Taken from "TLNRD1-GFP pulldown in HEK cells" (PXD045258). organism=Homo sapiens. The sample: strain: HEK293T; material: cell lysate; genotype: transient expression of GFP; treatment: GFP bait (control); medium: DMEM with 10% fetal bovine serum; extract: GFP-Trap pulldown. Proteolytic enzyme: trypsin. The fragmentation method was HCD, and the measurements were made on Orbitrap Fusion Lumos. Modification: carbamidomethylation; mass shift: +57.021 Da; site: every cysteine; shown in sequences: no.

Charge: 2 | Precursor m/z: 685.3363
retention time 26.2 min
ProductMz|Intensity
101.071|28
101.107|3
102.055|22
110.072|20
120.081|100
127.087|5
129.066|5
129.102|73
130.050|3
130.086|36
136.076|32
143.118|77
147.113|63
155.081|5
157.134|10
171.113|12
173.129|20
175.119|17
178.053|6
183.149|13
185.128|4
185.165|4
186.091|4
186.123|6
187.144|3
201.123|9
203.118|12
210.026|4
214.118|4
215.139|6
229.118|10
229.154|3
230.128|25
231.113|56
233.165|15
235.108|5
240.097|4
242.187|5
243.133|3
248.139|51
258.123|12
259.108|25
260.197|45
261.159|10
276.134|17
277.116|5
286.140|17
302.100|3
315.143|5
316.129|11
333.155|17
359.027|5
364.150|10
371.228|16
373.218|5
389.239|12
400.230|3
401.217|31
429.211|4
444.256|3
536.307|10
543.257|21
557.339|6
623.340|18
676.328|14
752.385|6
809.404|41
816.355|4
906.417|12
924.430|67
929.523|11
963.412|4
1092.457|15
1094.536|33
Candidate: QFGIDGESFELK [high, 99%]
Modifications: none
Elemental formula: C62H92N14O21
Calculated mass: 1368.6561 Da
Mass error: +1.4 ppm
Bonds covered: 10 of 11
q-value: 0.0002
Species: Homo sapiens
Order not fixed by the main ion series: Q1-F2
Annotation:
101.07 a_1
101.11 Imm-K
102.06 Imm-E
120.08 Imm-F
129.10 y_1-H2O
130.09 y_1-NH3
143.12 GI-CO internal
147.11 y_1
171.11 GI internal
201.12 ID-CO internal
215.14 EL-CO internal
229.12 ID internal
235.11 SF internal
242.19 y_2-H2O
243.13 EL internal
248.14 a_2
258.12 b_2-H2O
259.11 b_2-NH3
260.20 y_2
276.13 b_2
277.12 FE internal
286.14 GID internal
302.10 DGE internal
315.14 b_3-H2O
316.13 b_3-NH3
333.16 b_3
364.15 ESF internal
371.23 y_3-H2O
389.24 y_3
429.21 b_4-NH3
536.31 y_4
543.26 b_5-H2O
623.34 y_5
676.33 precursor-H2O++
752.39 y_6
809.40 y_7
816.36 b_8-H2O
906.42 y_8-H2O
924.43 y_8
963.41 b_9-H2O
1092.46 b_10-H2O
1094.54 y_10